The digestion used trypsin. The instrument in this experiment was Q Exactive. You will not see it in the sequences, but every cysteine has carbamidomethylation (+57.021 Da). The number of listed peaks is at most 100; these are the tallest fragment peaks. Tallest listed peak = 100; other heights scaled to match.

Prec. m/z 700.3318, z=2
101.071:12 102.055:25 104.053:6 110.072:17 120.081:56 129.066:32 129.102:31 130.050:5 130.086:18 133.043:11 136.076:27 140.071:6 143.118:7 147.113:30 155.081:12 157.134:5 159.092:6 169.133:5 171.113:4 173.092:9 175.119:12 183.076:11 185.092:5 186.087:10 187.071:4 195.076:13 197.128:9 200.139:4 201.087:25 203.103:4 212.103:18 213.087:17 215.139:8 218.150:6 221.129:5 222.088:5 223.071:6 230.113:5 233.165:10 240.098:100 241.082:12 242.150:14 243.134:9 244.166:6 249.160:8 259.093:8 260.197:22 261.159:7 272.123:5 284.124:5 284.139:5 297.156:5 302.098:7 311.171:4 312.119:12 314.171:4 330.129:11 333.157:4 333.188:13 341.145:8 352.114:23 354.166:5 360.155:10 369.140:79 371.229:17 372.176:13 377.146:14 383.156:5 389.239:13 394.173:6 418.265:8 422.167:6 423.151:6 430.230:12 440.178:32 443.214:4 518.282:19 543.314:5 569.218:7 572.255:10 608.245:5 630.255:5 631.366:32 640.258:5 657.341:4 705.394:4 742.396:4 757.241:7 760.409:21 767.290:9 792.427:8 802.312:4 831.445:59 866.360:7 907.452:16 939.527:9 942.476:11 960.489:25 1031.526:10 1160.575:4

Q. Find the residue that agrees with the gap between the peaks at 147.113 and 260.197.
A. They sit 113.084 apart, and that matches leucine or isoleucine (L/I) (residue mass 113.084).

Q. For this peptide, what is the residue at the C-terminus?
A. Lysine [K].

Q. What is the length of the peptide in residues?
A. 12 amino acid residues.

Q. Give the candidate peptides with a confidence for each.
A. (-17.03)-QQEAEAELEELK
Estimated confidence: near certain
Other contenders: none found

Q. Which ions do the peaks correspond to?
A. 147.113 (y1), 260.197 (y2), 389.239 (y3), 518.282 (y4), 631.366 (y5), 760.409 (y6), 831.445 (y7), 960.489 (y8), 1031.526 (y9), 1160.575 (y10), 240.098 (b2), 369.140 (b3), 440.178 (b4), 569.218 (b5), 640.258 (b6), 129.102 (y1-H2O), 130.086 (y1-NH3), 371.229 (y3-H2O), 742.396 (y6-H2O), 942.476 (y8-H2O), 222.088 (b2-H2O), 223.071 (b2-NH3), 352.114 (b3-NH3), 422.167 (b4-H2O), 423.151 (b4-NH3), 212.103 (a2), 341.145 (a3), 173.092 (int EA-CO), 183.076 (int EA-H2O), 201.087 (int EA), 215.139 (int EL-CO), 241.082 (int EE-H2O), 243.134 (int EL), 259.093 (int EE), 272.123 (int AEA), 312.119 (int EAE-H2O), 314.171 (int AEL), 330.129 (int EAE), 354.166 (int ELE-H2O), 372.176 (int ELE), 443.214 (int EAEL), 101.071 (imm. Q), 102.055 (imm. E)

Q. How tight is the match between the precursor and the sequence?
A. The m/z should be 700.3330 in theory, so the error is -1.7 ppm.

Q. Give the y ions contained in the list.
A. y1, y2, y3, y4, y5, y6, y7, y8, y9 and y10.

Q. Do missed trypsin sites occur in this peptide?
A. No missed sites.

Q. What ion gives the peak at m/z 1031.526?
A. For m/z 1031.526, the assignment is y9: the last 9 residues (AEAELEELK), charge 1+.